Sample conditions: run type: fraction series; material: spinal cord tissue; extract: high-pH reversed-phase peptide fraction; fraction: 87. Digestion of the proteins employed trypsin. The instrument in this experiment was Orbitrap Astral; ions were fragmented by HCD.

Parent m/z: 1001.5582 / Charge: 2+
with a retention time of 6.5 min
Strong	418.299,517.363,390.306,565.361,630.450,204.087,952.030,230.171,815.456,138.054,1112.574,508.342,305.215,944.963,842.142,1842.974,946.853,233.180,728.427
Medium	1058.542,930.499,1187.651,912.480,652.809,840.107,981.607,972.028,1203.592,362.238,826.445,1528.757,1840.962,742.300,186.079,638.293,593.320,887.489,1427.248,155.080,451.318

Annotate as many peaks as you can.
451.318 -> y1 | 508.342 -> y2 | 565.361 -> y3 | 728.427 -> y4 | 815.456 -> y5 | 930.499 -> y6 | 1058.542 -> y7 | 418.299 -> b1 | 517.363 -> b2 | 630.450 -> b3 | 1187.651 -> b8 | 912.480 -> y6-H2O | 390.306 -> a1 | 305.215 -> tag ion

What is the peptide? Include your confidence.
[TMTpro]-IVLGQEQDSYGGK[TMTpro]
P(correct): 0.99

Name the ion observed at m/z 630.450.
m/z 630.450, ion b3, the first 3 residues (IVL), charge 1+.

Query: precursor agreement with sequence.
We calculate m/z 1001.5587, so the error is -0.5 ppm.

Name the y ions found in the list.
y1, y2, y3, y4, y5, y6 and y7.

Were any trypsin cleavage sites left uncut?
No.